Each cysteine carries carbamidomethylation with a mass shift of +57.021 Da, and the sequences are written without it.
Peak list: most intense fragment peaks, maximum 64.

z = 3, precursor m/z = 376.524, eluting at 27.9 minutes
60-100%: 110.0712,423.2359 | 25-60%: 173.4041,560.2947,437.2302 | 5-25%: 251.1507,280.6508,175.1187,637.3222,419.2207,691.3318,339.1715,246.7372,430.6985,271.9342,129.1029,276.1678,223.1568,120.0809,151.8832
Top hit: HLWMHFTR
ID confidence: 99%
Alternative assignments: n/a
Elemental formula: C53H74N16O10S
Theoretical neutral mass: 1126.5495 Da
Explained intensity: 73%
Backbone bonds with an ion: 6 of 7
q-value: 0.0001
Species: Ferrimicrobium acidiphilum
Neutral mass: 1126.550 Da
Stretches of unproven order: H1-L2
Fragment assignments: 110.0712 -> Imm-H; 120.0809 -> Imm-F; 175.1187 -> y1+; 223.1568 -> a2+; 251.1507 -> b2+; 276.1678 -> y2+; 280.6508 -> y4++; 419.2207 -> b3-H2O+; 423.2359 -> y3+; 430.6985 -> y6-NH3++; 437.2302 -> b3+; 560.2947 -> y4+; 691.3318 -> y5+

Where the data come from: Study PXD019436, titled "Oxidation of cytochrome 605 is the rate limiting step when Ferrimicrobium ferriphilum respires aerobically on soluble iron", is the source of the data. Material from Ferrimicrobium acidiphilum DSM 19497 was analysed. Experimental condition: strain: DSM 19497; material: cells. The peptides result from digestion with trypsin. Data were collected with HCD fragmentation on Orbitrap Fusion.